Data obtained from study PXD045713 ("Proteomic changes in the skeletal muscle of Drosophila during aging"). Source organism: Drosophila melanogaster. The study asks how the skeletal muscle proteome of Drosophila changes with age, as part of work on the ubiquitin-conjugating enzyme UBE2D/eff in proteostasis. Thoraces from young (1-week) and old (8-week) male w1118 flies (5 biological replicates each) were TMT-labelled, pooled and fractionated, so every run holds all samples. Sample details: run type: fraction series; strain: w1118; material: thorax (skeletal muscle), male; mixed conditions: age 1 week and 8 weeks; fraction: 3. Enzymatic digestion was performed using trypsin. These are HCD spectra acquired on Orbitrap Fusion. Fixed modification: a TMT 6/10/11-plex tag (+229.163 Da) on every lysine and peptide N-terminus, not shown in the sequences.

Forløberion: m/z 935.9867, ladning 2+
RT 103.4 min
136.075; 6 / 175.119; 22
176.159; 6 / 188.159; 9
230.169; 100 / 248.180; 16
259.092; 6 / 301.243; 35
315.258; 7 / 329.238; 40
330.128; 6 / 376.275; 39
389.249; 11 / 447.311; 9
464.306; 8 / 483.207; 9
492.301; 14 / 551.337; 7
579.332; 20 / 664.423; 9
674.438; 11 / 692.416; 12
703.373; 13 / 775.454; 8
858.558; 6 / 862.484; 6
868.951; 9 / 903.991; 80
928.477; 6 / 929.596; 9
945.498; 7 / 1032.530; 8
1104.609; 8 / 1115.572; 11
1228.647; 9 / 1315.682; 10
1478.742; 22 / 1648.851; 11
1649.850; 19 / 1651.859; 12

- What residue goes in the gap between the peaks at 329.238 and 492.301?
  The interval measures 163.063 and matches tyrosine (Y), residue mass 163.063.

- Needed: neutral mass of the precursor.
  With 1.00728 as the proton mass, (m/z − 1.00728) × 2 = 1869.959 Da.

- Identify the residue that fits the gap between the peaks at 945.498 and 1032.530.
  The separation is 87.032, consistent with serine (S) at residue mass 87.032.

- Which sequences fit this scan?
  VYSLM[Oxidation]SLEANETLR (90%)

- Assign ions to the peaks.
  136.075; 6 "Y immonium" / 175.119; 22 "y1+"
176.159; 6 "?" / 188.159; 9 "?"
230.169; 100 "tag ion" / 248.180; 16 "?"
259.092; 6 "?" / 301.243; 35 "a1+"
315.258; 7 "?" / 329.238; 40 "b1+"
330.128; 6 "?" / 376.275; 39 "?"
389.249; 11 "y3+" / 447.311; 9 "?"
464.306; 8 "a2+" / 483.207; 9 "?"
492.301; 14 "b2+" / 551.337; 7 "a3+"
579.332; 20 "b3+" / 664.423; 9 "a4+"
674.438; 11 "?" / 692.416; 12 "b4+"
703.373; 13 "y6+" / 775.454; 8 "b5-CH4SO+"
858.558; 6 "?" / 862.484; 6 "b6-CH4SO+"
868.951; 9 "?" / 903.991; 80 "prec-CH4SO++"
928.477; 6 "y8-NH3+" / 929.596; 9 "?"
945.498; 7 "y8+" / 1032.530; 8 "y9+"
1104.609; 8 "b8-CH4SO+" / 1115.572; 11 "y10-CH4SO+"
1228.647; 9 "y11-CH4SO+" / 1315.682; 10 "y12-CH4SO+"
1478.742; 22 "y13-CH4SO+" / 1648.851; 11 "?"
1649.850; 19 "?" / 1651.859; 12 "?"

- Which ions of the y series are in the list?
  y1, y3, y6, y8 and y9.